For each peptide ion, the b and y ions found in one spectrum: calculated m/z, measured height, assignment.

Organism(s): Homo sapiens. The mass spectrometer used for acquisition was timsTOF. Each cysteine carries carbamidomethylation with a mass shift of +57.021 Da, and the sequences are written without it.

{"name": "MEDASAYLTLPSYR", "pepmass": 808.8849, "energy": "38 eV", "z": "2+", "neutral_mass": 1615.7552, "mz_values": [261.090, 338.182, 376.117, 425.214, 447.154, 522.267, 534.186, 605.224, 635.351, 736.399, 768.287, 849.483, 881.371, 982.419, 1012.546, 1083.583, 1095.503, 1170.615, 1192.555, 1241.652, 1356.679, 1485.722], "intensity_values": [21, 18, 28, 22, 21, 100, 26, 32, 28, 40, 12, 92, 10, 20, 38, 26, 17, 22, 22, 25, 9, 8], "ann": ["b2", "y2", "b3", "y3", "b4", "y4", "b5", "b6", "y5", "y6", "b7", "y7", "b8", "b9", "y8", "y9", "b10", "y10", "b11", "y11", "y12", "y13"]}

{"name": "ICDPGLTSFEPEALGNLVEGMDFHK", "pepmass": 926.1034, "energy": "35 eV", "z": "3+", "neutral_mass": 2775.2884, "mz_values": [274.122, 389.149, 431.240, 486.202, 543.223, 546.267, 595.287, 623.798, 656.307, 677.308, 680.340, 715.858, 734.329, 757.355, 828.906, 844.387, 863.372, 962.440, 966.962, 991.455, 1010.478, 1061.001, 1075.524, 1117.544, 1120.498, 1146.054, 1189.567, 1194.581, 1252.094, 1332.109, 1346.593, 1359.673, 1417.630], "intensity_values": [81, 78, 68, 61, 41, 74, 69, 91, 66, 55, 51, 70, 88, 59, 93, 56, 68, 44, 43, 68, 66, 45, 27, 61, 43, 91, 86, 68, 100, 51, 44, 39, 30], "ann": ["b2", "b3", "y3", "b4", "b5", "y4", "y10++", "y11++", "b6", "y5", "y12++", "y13++", "y6", "b7", "y15++", "b8", "y7", "y8", "y17++", "b9", "y18++", "y19++", "y9", "y20++", "b10", "y21++", "y10", "y22++", "y23++", "y24++", "b12", "y12", "b13"]}

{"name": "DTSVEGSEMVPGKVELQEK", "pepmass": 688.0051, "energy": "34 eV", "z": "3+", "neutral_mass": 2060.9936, "mz_values": [304.114, 403.182, 404.214, 514.293, 517.298, 532.225, 563.827, 589.246, 646.341, 737.385, 745.409, 765.895, 830.417, 873.504, 879.951, 923.467, 930.525, 936.362, 958.451, 1027.578, 1035.430, 1126.647, 1257.687], "intensity_values": [29, 44, 37, 31, 58, 28, 57, 15, 26, 41, 24, 69, 30, 23, 83, 38, 18, 21, 26, 100, 23, 24, 21], "ann": ["b3", "b4", "y3", "y9++", "y4", "b5", "y10++", "b6", "y5", "y13++", "y6", "y14++", "y15++", "y7", "y16++", "y17++", "y8", "b9", "b18++", "y9", "b10", "y10", "y11"]}

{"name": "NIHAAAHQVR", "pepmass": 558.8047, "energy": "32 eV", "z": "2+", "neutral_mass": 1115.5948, "mz_values": [274.187, 365.193, 539.305, 610.342, 681.379, 752.416, 889.475], "intensity_values": [66, 87, 100, 83, 64, 52, 68], "ann": ["y2", "b3", "y4", "y5", "y6", "y7", "y8"]}

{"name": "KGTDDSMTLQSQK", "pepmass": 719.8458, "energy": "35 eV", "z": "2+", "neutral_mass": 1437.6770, "mz_values": [275.171, 287.171, 362.203, 402.198, 490.262, 517.225, 603.346, 604.257, 704.394, 735.298, 835.434, 836.345, 922.466, 949.430, 1037.493, 1077.488, 1152.520, 1164.520, 1253.568, 1292.579, 1310.589], "intensity_values": [54, 73, 38, 52, 26, 85, 57, 51, 62, 19, 18, 35, 100, 22, 45, 61, 18, 48, 19, 35, 21], "ann": ["y2", "b3", "y3", "b4", "y4", "b5", "y5", "b6", "y6", "b7", "y7", "b8", "y8", "b9", "y9", "b10", "y10", "b11", "y11", "b12", "y12"]}

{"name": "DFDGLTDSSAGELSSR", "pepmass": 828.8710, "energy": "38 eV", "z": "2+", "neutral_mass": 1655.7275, "mz_values": [263.103, 349.183, 378.130, 435.151, 462.267, 548.235, 591.310, 648.331, 649.283, 719.368, 764.310, 806.400, 851.342, 893.432, 938.374, 1008.459, 1109.507, 1195.475, 1279.612, 1308.559, 1394.639], "intensity_values": [48, 23, 14, 100, 26, 38, 22, 13, 25, 16, 20, 18, 17, 17, 26, 15, 24, 13, 27, 16, 13], "ann": ["b2", "y3", "b3", "b4", "y4", "b5", "y5", "y6", "b6", "y7", "b7", "y8", "b8", "y9", "b9", "y10", "y11", "b12", "y13", "b13", "y14"]}

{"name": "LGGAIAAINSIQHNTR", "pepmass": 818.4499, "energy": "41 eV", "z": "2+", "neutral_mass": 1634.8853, "mz_values": [299.171, 390.210, 412.255, 483.293, 527.268, 554.330, 655.327, 667.414, 768.411, 781.457, 855.443, 868.489, 969.486, 1082.570, 1109.631, 1153.607, 1224.644, 1246.690, 1337.728], "intensity_values": [71, 60, 47, 68, 88, 64, 100, 31, 36, 41, 18, 46, 69, 19, 25, 41, 36, 28, 22], "ann": ["b4", "y3", "b5", "b6", "y4", "b7", "y5", "b8", "y6", "b9", "y7", "b10", "y8", "y9", "b12", "y10", "y11", "b13", "y12"]}

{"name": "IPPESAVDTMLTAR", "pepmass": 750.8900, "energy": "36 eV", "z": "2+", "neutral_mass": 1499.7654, "mz_values": [211.144, 347.204, 437.239, 460.288, 595.309, 692.376, 694.377, 807.403, 809.404, 906.471, 910.452, 977.508, 1064.541, 1154.576, 1290.636], "intensity_values": [64, 59, 39, 62, 52, 44, 29, 40, 40, 43, 29, 97, 33, 57, 100], "ann": ["b2", "y3", "b4", "y4", "b6", "y6", "b7", "y7", "b8", "y8", "b9", "y9", "y10", "b11", "y12"]}

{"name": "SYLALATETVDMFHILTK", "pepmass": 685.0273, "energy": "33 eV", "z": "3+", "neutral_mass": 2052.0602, "mz_values": [248.160, 251.103, 364.187, 435.224, 474.329, 548.308, 611.388, 619.345, 717.869, 753.387, 758.456, 809.929, 845.448, 889.496, 901.990, 1004.523, 1103.592, 1333.682, 1434.730], "intensity_values": [55, 60, 48, 30, 28, 33, 59, 34, 34, 100, 30, 34, 94, 54, 66, 19, 36, 21, 39], "ann": ["y2", "b2", "b3", "b4", "y4", "b5", "y5", "b6", "y12++", "y13++", "y6", "y14++", "y15++", "y7", "y16++", "y8", "y9", "y11", "y12"]}

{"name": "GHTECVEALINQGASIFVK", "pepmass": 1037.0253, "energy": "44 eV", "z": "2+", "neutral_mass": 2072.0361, "mz_values": [393.250, 593.366, 813.320, 849.483, 963.526, 1076.610, 1224.568, 1389.774], "intensity_values": [65, 100, 83, 37, 35, 64, 45, 37], "ann": ["y3", "y5", "b7", "y8", "y9", "y10", "b11", "y13"]}

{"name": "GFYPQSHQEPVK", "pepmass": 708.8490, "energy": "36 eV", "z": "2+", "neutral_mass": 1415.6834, "mz_values": [343.234, 593.272, 824.426, 952.485, 1049.537, 1074.464, 1270.585], "intensity_values": [100, 41, 94, 57, 97, 63, 58], "ann": ["y3", "b5", "y7", "y8", "y9", "b9", "b11"]}

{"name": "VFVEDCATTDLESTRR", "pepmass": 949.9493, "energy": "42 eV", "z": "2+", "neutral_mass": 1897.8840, "mz_values": [519.300, 590.282, 648.342, 761.426, 1138.472], "intensity_values": [69, 22, 100, 22, 28], "ann": ["y4", "b5", "y5", "y6", "b10"]}